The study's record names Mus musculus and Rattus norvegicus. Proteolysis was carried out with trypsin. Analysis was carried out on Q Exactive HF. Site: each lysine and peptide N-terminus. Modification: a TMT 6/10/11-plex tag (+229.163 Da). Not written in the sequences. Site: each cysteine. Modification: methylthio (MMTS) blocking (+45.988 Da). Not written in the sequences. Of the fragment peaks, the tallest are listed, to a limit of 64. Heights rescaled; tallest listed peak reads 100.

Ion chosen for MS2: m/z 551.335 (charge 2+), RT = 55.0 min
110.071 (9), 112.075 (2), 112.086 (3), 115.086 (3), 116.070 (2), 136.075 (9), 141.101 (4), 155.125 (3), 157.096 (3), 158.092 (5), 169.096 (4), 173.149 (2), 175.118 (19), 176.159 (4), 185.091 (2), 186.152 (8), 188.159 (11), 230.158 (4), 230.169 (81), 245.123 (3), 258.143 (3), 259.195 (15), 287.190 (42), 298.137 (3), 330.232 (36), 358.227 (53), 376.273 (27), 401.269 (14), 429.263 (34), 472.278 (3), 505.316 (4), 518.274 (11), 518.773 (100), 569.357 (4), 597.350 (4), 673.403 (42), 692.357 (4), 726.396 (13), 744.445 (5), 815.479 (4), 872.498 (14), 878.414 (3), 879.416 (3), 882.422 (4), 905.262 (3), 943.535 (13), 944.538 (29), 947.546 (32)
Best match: GAAPAEK, almost certain, 99%
Mods: only the fixed ones
Monoisotopic mass: 1100.6596 Da
Order not shown by the fragments: P4-A5
Peak labels: 376.273 is y1 | 505.316 is y2 | 673.403 is y4 | 744.445 is y5 | 815.479 is y6 | 287.190 is b1 | 358.227 is b2 | 429.263 is b3 | 597.350 is b5 | 726.396 is b6 | 259.195 is a1 | 330.232 is a2 | 401.269 is a3 | 569.357 is a5 | 141.101 is AP-CO internal | 169.096 is AP internal | 298.137 is PAE internal | 230.169 is intact tag